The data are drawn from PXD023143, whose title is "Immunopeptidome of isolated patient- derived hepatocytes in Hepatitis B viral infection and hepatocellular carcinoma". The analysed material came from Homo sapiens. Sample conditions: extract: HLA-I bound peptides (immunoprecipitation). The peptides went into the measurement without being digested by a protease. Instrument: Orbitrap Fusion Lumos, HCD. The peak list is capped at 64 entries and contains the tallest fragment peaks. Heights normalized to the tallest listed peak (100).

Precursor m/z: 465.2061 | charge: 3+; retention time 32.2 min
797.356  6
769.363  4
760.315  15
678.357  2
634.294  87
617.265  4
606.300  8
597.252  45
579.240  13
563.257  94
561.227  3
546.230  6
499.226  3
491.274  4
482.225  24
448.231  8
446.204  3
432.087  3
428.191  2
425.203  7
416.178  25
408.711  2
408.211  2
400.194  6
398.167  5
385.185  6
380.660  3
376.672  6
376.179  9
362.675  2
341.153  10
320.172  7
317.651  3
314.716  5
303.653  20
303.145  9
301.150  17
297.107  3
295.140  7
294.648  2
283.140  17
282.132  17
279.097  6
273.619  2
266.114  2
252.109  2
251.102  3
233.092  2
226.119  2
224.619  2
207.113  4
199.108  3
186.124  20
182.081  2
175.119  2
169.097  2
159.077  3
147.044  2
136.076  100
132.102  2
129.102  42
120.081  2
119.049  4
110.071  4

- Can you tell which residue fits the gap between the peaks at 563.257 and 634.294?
  The separation is 71.037, consistent with alanine (A) at residue mass 71.037.

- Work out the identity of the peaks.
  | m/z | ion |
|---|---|
| 182.08 | y1 |
| 297.11 | y2 |
| 425.20 | y3 |
| 482.23 | y4 |
| 597.25 | y5 |
| 760.32 | y6 |
| 380.66 | y6^2 |
| 416.18 | y7^2 |
| 320.17 | b2 |
| 448.23 | b3 |
| 224.62 | b3^2 |
| 563.26 | b4 |
| 282.13 | b4^2 |
| 634.29 | b5 |
| 317.65 | b5^2 |
| 797.36 | b6 |
| 279.10 | y2-H2O |
| 579.24 | y5-H2O |
| 303.15 | b2-NH3 |
| 546.23 | b4-NH3 |
| 273.62 | b4-NH3^2 |
| 617.27 | b5-NH3 |
| 606.30 | a5 |
| 769.36 | a6 |
| 186.12 | internal GK |
| 301.15 | internal DGK |
| 400.19 | internal RQD |
| 136.08 | immonium Y |

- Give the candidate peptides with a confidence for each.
  - YRQDAYDGKDY - 0.99